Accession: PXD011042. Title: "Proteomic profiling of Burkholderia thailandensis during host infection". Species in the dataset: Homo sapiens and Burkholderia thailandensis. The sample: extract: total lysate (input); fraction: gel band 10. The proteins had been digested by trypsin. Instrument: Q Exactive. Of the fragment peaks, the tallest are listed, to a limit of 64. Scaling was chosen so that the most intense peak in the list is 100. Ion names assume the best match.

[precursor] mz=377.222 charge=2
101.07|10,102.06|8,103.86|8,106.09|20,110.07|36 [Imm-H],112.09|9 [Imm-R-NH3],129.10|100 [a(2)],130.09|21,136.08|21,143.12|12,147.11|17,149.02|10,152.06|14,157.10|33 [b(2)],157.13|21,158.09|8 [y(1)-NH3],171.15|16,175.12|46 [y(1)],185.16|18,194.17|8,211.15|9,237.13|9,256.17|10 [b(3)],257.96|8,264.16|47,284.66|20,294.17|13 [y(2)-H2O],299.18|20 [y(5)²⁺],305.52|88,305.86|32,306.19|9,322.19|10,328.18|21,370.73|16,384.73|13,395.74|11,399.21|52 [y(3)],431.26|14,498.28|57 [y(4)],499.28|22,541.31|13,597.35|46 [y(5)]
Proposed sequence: GVVVSHR
Assignment confidence: 85%
PTMs: none | Chemical formula: C32H56N12O9 | Cleavages seen: 4 of 6 | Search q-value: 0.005 | Source protein: D-alanine--poly(Phosphoribitol) ligase, subunit 1 (dltA, A0AAW9CVL2) | Position in protein: 1270-1276 | Organism: Burkholderia thailandensis | Order not shown by the fragments: G1-V2, S5-H6